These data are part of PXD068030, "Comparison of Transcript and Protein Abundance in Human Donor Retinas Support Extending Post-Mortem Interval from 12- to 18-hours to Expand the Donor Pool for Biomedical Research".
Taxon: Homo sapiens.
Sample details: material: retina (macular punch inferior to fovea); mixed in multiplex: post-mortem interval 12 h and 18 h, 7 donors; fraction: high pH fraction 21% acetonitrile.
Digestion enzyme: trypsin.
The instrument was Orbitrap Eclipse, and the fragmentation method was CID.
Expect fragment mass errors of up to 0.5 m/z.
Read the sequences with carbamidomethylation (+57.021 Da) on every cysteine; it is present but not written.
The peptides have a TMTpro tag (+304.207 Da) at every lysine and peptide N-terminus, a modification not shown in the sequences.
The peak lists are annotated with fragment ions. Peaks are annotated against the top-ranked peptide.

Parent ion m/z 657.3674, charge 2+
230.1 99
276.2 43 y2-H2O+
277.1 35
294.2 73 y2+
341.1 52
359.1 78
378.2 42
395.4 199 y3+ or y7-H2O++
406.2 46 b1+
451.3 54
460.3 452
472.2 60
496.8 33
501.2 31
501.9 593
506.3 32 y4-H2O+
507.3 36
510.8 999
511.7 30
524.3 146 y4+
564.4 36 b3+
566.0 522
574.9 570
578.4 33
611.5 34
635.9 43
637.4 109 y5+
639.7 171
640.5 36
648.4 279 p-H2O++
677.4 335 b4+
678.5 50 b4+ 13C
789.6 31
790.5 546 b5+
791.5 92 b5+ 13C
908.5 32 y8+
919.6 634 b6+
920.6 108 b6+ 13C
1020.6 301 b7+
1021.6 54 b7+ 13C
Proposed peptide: TTGIIETQF 0.99
Modified residues: only the fixed ones
Formula: C53[13C]7H97N11[15N]2O19
Calculated mass: 1312.7199 Da
Precursor mass error: +0.2 ppm
Backbone bonds with an ion: 6 of 8
Observed mass: 1312.720 Da
Specificity: one end was not made by the enzyme